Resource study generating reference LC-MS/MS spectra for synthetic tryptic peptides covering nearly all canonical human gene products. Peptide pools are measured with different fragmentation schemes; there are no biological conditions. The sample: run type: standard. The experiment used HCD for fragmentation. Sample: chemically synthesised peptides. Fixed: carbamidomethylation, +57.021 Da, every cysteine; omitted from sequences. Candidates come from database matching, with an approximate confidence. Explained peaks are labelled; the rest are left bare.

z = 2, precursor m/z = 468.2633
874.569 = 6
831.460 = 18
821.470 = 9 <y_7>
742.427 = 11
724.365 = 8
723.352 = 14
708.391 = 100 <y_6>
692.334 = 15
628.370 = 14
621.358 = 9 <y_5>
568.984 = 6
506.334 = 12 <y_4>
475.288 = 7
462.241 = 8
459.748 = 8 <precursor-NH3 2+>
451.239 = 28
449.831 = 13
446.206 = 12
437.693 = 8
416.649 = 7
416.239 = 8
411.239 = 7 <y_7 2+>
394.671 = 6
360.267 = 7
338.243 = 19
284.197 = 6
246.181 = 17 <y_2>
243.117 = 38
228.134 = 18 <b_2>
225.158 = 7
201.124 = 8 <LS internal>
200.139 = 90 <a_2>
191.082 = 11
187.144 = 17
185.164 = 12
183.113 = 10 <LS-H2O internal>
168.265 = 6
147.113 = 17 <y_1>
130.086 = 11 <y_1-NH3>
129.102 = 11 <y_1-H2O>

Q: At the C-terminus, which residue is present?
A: Lysine, written K.

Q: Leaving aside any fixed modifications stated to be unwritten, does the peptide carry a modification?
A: Nope.

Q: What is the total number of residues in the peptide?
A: 8 amino acid residues.

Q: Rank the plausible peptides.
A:
  NLSDFLVK | 99%

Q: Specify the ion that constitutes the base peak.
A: The peak at m/z 708.391 is y_6: the last 6 residues (SDFLVK), charge 1+.